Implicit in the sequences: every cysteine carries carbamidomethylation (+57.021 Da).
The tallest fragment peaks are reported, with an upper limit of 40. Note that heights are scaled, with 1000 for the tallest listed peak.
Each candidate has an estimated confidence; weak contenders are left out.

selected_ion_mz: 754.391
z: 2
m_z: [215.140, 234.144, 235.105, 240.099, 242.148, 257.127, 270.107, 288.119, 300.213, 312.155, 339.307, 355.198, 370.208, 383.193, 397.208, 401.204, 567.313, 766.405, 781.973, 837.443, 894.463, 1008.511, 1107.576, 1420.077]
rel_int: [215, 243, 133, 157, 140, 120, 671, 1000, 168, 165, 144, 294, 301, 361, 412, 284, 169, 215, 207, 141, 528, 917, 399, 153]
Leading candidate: ADTLVNGAAQAVYSK
Match confidence: 99%
Other possibilities: none found
Mods: none | Calculated mass: 1506.7678 Da | Matched intensity: 78% | Cleavages seen: 9 of 14 | Protein match: C-phycocyanin subunit alpha (cpcA, P03943) | Protein positions: 48-62
Marked peaks: {"b3": 288.12, "y10": 1008.51, "b3-H2O": 270.11, "y9": 894.46, "y3": 397.21, "y11": 1107.58, "b4-H2O": 383.19, "AQAV internal": 370.21, "b4": 401.20, "y2": 234.14, "y7": 766.41, "TL internal": 215.14, "y5": 567.31, "y8": 837.44}

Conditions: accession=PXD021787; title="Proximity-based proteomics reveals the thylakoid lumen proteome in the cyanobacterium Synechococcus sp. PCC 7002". The study's record names Synechococcus sp. and Picosynechococcus sp. PCC 7002. Recorded for this sample: strain: PCC 7002; material: cells; medium: A+ medium, 37 °C, continuous light; treatment: biotin-phenol 2.5 mM 30 min then H2O2 10 mM 1 min (APEX2 labelling); extract: streptavidin enrichment of biotinylated proteins, on-bead trypsin digest. Proteins were proteolysed with trypsin. Recorded on Q Exactive HF-X. Fragment m/z values are singly charged equivalents where a charge could be assigned, and as recorded otherwise.